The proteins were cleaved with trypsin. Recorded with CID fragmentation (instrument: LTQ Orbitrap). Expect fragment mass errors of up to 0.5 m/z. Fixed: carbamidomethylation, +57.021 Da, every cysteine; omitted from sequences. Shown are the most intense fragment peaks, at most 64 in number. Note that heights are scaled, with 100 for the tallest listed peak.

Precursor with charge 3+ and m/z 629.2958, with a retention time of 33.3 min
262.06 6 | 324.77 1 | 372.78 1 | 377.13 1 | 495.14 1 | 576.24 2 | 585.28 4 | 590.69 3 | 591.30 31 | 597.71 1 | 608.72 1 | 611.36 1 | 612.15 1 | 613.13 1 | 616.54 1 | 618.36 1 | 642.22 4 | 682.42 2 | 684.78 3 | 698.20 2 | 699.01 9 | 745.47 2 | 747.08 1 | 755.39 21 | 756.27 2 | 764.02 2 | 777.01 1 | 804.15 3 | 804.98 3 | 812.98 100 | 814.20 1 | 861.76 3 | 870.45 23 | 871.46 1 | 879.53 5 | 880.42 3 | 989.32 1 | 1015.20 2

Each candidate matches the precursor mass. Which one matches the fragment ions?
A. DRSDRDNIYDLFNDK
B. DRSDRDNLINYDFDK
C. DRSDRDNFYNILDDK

DRSDRDNFYNILDDK (C). A count of matched b and y ions gives 8 for A, 6 for B and 12 for C.

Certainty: 0.99
Assignments: 262.06 = y2, 591.30 = y14^3, 642.22 = b10^2, 699.01 = b11^2, 812.98 = b13^2, 870.45 = b14^2, 755.39 = b12^2 or y12-H2O^2